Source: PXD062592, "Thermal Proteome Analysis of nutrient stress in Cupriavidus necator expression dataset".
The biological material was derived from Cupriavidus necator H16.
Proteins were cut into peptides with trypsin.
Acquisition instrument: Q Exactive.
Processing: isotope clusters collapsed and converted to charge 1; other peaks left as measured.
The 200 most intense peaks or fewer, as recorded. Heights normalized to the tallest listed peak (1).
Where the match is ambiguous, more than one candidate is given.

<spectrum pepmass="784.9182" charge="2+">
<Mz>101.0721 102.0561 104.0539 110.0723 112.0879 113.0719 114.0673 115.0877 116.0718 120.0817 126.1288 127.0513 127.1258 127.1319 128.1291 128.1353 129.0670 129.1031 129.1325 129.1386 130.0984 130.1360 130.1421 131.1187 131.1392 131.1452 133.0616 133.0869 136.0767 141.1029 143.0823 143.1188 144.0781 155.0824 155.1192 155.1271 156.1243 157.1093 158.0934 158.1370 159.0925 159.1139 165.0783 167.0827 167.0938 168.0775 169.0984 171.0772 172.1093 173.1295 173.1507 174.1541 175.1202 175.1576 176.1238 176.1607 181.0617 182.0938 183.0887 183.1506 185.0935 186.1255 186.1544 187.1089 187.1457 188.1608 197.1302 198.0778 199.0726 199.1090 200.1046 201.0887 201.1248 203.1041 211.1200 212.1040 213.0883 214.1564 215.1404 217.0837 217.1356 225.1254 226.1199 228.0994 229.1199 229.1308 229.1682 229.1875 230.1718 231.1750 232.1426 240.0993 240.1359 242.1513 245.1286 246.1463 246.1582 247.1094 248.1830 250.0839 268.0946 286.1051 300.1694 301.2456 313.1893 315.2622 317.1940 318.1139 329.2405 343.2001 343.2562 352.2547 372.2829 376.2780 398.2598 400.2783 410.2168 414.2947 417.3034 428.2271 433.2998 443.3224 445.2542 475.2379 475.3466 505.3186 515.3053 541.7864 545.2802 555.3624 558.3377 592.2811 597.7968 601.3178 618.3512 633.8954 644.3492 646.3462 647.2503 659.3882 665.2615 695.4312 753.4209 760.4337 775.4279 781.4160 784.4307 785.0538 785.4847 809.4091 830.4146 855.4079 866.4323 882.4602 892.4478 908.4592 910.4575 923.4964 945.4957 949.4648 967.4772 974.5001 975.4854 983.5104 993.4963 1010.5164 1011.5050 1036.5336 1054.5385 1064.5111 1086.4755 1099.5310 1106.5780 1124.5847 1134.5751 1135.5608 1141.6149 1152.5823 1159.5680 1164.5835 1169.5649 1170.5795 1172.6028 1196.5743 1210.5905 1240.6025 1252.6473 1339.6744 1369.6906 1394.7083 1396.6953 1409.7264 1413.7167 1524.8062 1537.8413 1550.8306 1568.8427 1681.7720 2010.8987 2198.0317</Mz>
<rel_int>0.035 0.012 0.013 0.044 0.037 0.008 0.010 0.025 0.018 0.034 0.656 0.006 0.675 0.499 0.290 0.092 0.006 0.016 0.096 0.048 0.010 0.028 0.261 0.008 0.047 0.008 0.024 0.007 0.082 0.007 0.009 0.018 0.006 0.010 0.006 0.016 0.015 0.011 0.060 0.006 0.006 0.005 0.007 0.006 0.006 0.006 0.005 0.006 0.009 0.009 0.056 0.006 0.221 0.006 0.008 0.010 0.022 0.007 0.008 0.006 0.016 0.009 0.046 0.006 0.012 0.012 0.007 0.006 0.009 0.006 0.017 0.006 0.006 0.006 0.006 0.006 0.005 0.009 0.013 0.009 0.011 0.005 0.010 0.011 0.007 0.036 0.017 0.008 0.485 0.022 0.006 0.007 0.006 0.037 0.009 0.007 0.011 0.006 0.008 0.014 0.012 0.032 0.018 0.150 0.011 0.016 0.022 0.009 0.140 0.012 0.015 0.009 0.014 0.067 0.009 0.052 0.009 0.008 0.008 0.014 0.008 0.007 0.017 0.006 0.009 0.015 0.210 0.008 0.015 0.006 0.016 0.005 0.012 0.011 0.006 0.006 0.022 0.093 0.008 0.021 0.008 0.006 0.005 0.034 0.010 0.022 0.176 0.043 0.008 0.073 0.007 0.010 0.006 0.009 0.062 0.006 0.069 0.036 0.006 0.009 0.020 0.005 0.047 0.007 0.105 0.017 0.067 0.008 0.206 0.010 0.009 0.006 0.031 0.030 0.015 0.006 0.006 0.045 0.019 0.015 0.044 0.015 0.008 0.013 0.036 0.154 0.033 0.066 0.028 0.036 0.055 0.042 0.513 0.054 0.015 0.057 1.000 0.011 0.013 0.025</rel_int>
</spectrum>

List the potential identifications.
[TMT6plex]-VADMYTTLQAAR
Est. probability: 0.99

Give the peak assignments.
imm Q 101.07 | imm M 104.05 | imm R-NH3 112.09 | reporter ion 126.13 | reporter ion 127.13 | reporter ion 127.13 | reporter ion 128.13 | reporter ion 128.14 | reporter ion 129.13 | reporter ion 129.14 | reporter ion 130.14 | reporter ion 130.14 | reporter ion 131.14 | reporter ion 131.15 | imm Y 136.08 | y1-H2O 157.11 | y1-NH3 158.09 | y1 175.12 | y1 isotope 176.12 | y2-NH3 229.13 | whole tag 230.17 | whole tag isotope 231.18 | y2 246.16 | y3-NH3 300.17 | a1 301.25 | LQA internal 313.19 | y3 317.19 | ADM internal 318.11 | b1 329.24 | TLQ internal 343.20 | a2 372.28 | b2 400.28 | y4-NH3 428.23 | y4 445.25 | b3 515.31 | y5 558.34 | a4 618.35 | b4 646.35 | y6 659.39 | y7 760.43 | a5 781.42 | b5 809.41 | a6 882.46 | b6-H2O 892.45 | b6 910.46 | y8 923.50 | a7 983.51 | b7-H2O 993.50 | b7 1011.51 | y9-H2O 1036.53 | y9 1054.54 | b8-H2O 1106.58 | b8 1124.58 | y10 1169.56 | y11 1240.60 | b9 1252.65 | prec 1568.84

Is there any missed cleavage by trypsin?
No missed cleavages.